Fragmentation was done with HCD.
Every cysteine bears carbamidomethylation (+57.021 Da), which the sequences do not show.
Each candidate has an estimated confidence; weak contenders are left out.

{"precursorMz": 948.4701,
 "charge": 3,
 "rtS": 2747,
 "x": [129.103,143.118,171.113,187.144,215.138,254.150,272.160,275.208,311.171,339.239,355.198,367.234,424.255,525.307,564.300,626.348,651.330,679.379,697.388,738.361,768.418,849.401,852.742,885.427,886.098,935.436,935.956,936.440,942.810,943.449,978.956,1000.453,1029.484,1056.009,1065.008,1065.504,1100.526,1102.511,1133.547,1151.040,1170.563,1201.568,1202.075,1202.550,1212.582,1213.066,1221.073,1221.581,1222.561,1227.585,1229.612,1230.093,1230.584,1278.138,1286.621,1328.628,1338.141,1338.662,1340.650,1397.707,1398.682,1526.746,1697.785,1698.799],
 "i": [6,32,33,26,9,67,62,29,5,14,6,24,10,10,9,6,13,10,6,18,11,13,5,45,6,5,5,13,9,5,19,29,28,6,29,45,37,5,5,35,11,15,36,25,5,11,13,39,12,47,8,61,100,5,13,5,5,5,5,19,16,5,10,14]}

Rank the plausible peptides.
{"GLTLGTTAATSTAGNEGLGGIDFSSSSDKK": "99%"}

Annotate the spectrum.
y(2) +KK 275.208
y(5) +SSD 564.300
y(6) +S 651.330
y(7) +S 738.361
y(8) +F 885.427
y(9) +D 1000.453
y(11) +GI 1170.563
y(12) +G 1227.585
y(13) +L 1340.650
y(14) +G 1397.707
y(15) +E 1526.746
y(17) +GN 1697.785
y(17)^2 849.401
y(19)^2 +TA 935.436
y(20)^2 +S 978.956
y(21)^2 +T 1029.484
y(22)^2 +A 1065.008
y(23)^2 +A 1100.526
y(24)^2 +T 1151.040
y(25)^2 +T 1201.568
y(26)^2 +G 1230.093
y(27)^2 +L 1286.621
b(2) +GL 171.113
b(3) +T 272.160
y(1)-H2O 129.103
y(22)-H2O^2 1056.009
y(26)-H2O^2 1221.073
y(26)-NH3^2 1221.581
y(28)-NH3^2 1328.628
b(3)-H2O 254.150
b(4)-H2O 367.234
b(5)-H2O 424.255
b(6)-H2O 525.307
b(7)-H2O 626.348
b(8)-H2O 697.388
b(9)-H2O 768.418
a(2) 143.118
precursor-NH3^3 942.810
internal LT-CO 187.144
internal LT 215.138
y(22)^2 iso1 1065.504
y(25)^2 iso1 1202.075
y(26)^2 iso1 1230.584
y(17) iso1 1698.799

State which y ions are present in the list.
y2, y5, y6, y7, y8, y9, y11, y12, y13, y14, y15, y17, y19, y20, y21, y22, y23, y24, y25, y26 and y27.